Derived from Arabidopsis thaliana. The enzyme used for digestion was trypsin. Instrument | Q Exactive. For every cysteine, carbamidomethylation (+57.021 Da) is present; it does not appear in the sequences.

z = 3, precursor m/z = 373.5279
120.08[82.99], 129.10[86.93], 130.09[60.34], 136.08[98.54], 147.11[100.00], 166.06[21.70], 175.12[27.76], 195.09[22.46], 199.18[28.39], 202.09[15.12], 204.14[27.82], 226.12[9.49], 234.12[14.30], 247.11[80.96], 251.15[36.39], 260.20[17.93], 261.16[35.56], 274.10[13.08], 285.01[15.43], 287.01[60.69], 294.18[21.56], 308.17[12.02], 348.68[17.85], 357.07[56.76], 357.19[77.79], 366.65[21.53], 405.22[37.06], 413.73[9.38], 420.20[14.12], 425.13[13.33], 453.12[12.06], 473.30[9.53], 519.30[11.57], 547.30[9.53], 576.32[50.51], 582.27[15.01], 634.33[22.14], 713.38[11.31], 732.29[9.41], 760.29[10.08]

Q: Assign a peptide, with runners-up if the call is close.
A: EYIHGPQFK (0.99)

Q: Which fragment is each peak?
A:
m/z 120.08: imm(F)
m/z 129.10: y1-H2O
m/z 130.09: y1-NH3
m/z 136.08: imm(Y)
m/z 147.11: y1
m/z 195.09: internal-HG
m/z 226.12: internal-PQ
m/z 251.15: internal-IH
m/z 294.18: y2
m/z 308.17: internal-IHG
m/z 348.68: y6-NH3++
m/z 357.19: y6++
m/z 405.22: y3-NH3
m/z 413.73: y7++
m/z 420.20: internal-HGPQ
m/z 519.30: y4
m/z 576.32: y5
m/z 582.27: b5-H2O
m/z 713.38: y6

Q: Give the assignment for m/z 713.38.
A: You are looking at y6 at m/z 713.38, which corresponds to the last 6 residues (HGPQFK), charge 1+.

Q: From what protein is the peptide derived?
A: soluble epoxide hydrolase (SEH, Q42566), residues 275 to 283 (not unique: other genes encoding it, 5).

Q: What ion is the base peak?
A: The signal at m/z 147.11 is annotated y1: the last residue (K), charge 1+.